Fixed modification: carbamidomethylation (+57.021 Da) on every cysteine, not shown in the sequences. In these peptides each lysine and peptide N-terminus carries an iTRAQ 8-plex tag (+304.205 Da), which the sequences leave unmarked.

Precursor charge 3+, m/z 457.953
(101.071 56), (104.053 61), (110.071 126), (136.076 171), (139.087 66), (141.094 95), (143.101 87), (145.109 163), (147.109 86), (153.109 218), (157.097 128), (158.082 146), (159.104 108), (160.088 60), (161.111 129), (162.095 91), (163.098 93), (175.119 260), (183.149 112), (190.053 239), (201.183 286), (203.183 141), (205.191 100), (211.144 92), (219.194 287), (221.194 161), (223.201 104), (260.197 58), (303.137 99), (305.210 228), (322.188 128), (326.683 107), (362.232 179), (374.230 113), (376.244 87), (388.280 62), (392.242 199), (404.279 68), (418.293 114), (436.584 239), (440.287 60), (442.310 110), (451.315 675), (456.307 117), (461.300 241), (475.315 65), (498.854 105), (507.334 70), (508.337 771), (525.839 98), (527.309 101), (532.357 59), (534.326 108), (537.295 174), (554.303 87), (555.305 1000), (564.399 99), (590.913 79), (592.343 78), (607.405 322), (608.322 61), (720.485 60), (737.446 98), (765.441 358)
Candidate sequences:
- SYPLVGK, probability 99%
Theoretical neutral mass: 1370.8383 Da | Share of listed intensity explained: 40% | From protein: Cytochrome b5 heme-binding domain-containing protein (PHATRDRAFT_49495, B7GAT1) | Location: 279-285 | Measured neutral mass: 1370.837 Da
Labelled peaks: imm. Y (136.076) | whole tag (305.210) | b1 (392.242) | y1 (451.315) | y2 (508.337) | a2 (527.309) | b2-H2O (537.295) | b2 (555.305) | y3 (607.405) | y4 (720.485) | a4 (737.446) | b4 (765.441)

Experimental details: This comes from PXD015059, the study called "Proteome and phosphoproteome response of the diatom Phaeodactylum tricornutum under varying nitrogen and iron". The biological material was derived from Phaeodactylum tricornutum. Conditions of this sample: material: cells. Cleavage enzyme: trypsin. The data come from LTQ Orbitrap Velos.